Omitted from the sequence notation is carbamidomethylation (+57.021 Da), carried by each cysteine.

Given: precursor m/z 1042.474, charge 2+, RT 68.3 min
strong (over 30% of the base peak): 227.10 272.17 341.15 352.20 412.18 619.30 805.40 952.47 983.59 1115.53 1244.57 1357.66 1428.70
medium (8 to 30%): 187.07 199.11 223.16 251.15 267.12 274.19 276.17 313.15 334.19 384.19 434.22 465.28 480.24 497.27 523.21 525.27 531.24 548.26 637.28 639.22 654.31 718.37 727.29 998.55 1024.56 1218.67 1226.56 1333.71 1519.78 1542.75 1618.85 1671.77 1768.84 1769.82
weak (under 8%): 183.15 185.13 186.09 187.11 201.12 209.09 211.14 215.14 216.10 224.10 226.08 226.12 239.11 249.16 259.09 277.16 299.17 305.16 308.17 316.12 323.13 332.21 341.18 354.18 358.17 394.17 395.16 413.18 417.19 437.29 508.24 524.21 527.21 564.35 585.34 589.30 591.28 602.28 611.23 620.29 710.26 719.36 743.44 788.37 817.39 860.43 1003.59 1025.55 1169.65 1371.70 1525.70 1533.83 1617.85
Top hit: DAEPENALEYFSVANCVR
Estimated confidence: very strong, 99%
Elemental formula: C89H134N24O32S; Monoisotopic mass: 2082.9317 Da; Share of listed intensity explained: 64%; Backbone bonds with an ion: 15 of 17; Source protein: Mitochondrial intermediate peptidase (LMXM_36_4450, E9ATM9); Observed mass: 2082.933 Da; Stretches of unproven order: D1-A2, V17-R18
Ions assigned: 185.13 [AL internal], 186.09 [NA internal], 187.07 [b2], 187.11 [SV internal], 199.11 [EP-CO internal], 209.09 [EP-H2O internal], 227.10 [EP internal], 274.19 [y2], 299.17 [NAL internal], 316.12 [b3], 323.13 [PEN-H2O internal], 341.15 [PEN internal], 395.16 [b4-H2O], 412.18 [PENA internal], 417.19 [y3-NH3], 434.22 [y3], 525.27 [PENAL internal], 527.21 [EYFS internal], 531.24 [y4-NH3], 548.26 [y4], 602.28 [y5-NH3], 619.30 [y5], 639.22 [b6-NH3], 654.31 [PENALE internal], 710.26 [b7-NH3], 718.37 [y6], 727.29 [b7], 788.37 [y7-NH3], 805.40 [y7], 952.47 [y8], 1115.53 [y9], 1226.56 [y10-H2O], 1244.57 [y10], 1357.66 [y11], 1428.70 [y12], 1525.70 [y13-NH3], 1542.75 [y13], 1671.77 [y14], 1768.84 [y15]
Further peaks fit a co-eluting peptide: LTHIVFSDADPILLVGDTR/2 at m/z 1041.57, with 215.14 [b2], 276.17 [y2], 352.20 [b3], 465.28 [b4], 564.35 [b5], 983.59 [y9], 1169.65 [y11], 1371.70 [y13], 1617.85 [y15]

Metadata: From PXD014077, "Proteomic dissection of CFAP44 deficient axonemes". Taxonomy: Leishmania mexicana MHOM/GT/2001/U1103. The sample: strain: MHOM/GT/2001/U1103 Cas9 T7; material: flagellar skeletons (axonemes) of promastigotes; genotype: parental (Cas9 T7); extract: detergent- and salt-insoluble flagellar skeleton fraction. The peptides come from proteins digested with trypsin. Setup: Q Exactive, HCD.